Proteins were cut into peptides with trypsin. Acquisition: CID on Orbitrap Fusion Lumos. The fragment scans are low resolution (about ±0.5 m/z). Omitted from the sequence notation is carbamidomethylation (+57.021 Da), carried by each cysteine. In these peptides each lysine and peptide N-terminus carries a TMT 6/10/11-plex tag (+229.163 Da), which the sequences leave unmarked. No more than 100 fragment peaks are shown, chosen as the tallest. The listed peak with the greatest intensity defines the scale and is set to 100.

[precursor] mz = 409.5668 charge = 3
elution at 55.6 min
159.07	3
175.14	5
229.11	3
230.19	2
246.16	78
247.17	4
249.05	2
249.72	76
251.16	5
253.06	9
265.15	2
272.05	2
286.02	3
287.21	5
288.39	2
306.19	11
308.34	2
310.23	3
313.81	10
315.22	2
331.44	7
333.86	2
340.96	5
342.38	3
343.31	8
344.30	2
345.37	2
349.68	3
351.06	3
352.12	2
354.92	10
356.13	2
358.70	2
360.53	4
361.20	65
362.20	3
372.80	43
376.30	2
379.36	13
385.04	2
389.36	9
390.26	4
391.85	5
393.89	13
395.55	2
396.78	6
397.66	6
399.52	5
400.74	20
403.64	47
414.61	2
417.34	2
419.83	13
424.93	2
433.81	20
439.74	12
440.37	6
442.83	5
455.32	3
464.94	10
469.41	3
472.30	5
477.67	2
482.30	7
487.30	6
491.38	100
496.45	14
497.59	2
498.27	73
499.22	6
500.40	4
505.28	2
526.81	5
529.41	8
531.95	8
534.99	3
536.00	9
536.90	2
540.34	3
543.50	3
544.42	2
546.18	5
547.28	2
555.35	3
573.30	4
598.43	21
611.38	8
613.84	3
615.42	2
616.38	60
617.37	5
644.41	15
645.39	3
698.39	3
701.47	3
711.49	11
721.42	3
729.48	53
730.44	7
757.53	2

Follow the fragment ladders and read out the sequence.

The neutral mass of the precursor (m/z 409.5668, 3+) is 1225.679 Da.

y ions in order from the C-terminus, measured from water plus a proton (19.018):
y1 175.14: +156.12 = R
y2 246.16: +71.02 = A
y3 361.20: +115.04 = D
y4 498.27: +137.07 = H
y5 611.38: +113.11 = L/I
y6 698.39: +87.01 = S
Difference between MH+ and the last y ion: 528.30 = possibly L/I + W, after taking off the terminal +229.16 (order not shown)

b series read N-terminus first; origin at a proton (1.007):
b1 343.31: +342.30 = L/I with the terminal +229.16
b2 529.41: +186.10 = W
b3 616.38: +86.97 = S
b4 729.48: +113.10 = L/I

IWSLHDAR is the matched peptide, and its calculated mass is 1225.677 Da. The ladders do not distinguish L from I.

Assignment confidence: 0.99
Explained peaks:
ion	m/z
y1 +R	175.14
y2 +A	246.16
y3 +D	361.20
y4 +H	498.27
y4 2+	249.72
y5 +L	611.38
y5 2+	306.19
y6 +S	698.39
b1 +I	343.31
b2 +W	529.41
b3 +S	616.38
b4 +L	729.48
b6 2+ +HD	491.38
b3-H2O	598.43
b4-H2O	711.49
b5 2+ or y7-H2O 2+	433.81
precursor-H2O 3+	403.64
Imm-W	159.07
y3 13C	362.20
y4 13C	499.22
b3 13C	617.37
b4 13C	730.44